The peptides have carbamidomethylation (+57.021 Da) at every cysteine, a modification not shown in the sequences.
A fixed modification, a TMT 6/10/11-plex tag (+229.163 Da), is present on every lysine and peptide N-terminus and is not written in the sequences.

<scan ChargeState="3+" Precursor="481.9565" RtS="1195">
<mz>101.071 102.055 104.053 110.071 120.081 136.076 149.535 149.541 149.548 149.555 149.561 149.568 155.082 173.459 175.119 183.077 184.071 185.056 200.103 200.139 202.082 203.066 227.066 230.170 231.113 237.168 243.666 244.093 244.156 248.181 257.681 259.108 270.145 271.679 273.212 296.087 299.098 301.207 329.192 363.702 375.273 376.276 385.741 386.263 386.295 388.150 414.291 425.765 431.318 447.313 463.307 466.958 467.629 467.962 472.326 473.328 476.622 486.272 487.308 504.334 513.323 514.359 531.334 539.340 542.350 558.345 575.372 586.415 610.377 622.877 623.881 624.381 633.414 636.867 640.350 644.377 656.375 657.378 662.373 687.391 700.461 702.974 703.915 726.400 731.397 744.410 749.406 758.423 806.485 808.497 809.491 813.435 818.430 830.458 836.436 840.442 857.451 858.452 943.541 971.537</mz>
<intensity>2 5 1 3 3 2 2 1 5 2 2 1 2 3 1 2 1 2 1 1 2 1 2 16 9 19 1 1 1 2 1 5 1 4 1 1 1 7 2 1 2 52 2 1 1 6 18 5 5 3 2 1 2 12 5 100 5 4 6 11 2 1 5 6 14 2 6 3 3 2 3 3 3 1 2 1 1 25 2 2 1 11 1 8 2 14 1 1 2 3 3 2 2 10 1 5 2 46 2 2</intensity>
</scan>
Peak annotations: 473.33 -> y2 | 376.28 -> y1 | 858.45 -> b6 | 657.38 -> b4 | 237.17 -> y2++ | 414.29 -> b2 | 230.17 -> tag ion | 744.41 -> b5 | 542.35 -> b3 | 830.46 -> a6 | 726.40 -> b5-H2O | 301.21 -> b1 | 840.44 -> b6-H2O | 586.42 -> y3 | 971.54 -> b7 | 640.35 -> b4-NH3 | 202.08 -> SN internal | 101.07 -> Q immonium | 943.54 -> a7 | 185.06 -> DS-H2O internal | 386.30 -> a2 | 244.09 -> QD internal | 700.46 -> y4 | 273.21 -> a1 | 184.07 -> SN-H2O internal | 514.36 -> a3 | 203.07 -> DS internal
Best candidate: ALQDSNLPK, very high, 99%
Elemental formula: C58[13C]8H112N14[15N]2O19; Theoretical neutral mass: 1442.8499 Da; Precursor error: -1.5 ppm; Explained intensity: 63%; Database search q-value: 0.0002; Protein: Dynein axonemal heavy chain 6 (DNAH6, Q9C0G6); Position in protein: 1675-1683; Observed mass: 1442.848 Da; Order taken from the database: none

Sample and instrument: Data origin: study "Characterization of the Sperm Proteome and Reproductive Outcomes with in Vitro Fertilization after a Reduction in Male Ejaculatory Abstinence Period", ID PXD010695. The sample comes from Homo sapiens. Sample details: material: sperm from semen; clinical group: normal. The proteins were cleaved with trypsin. Instrument used: Orbitrap Fusion. Fragmentation used: HCD.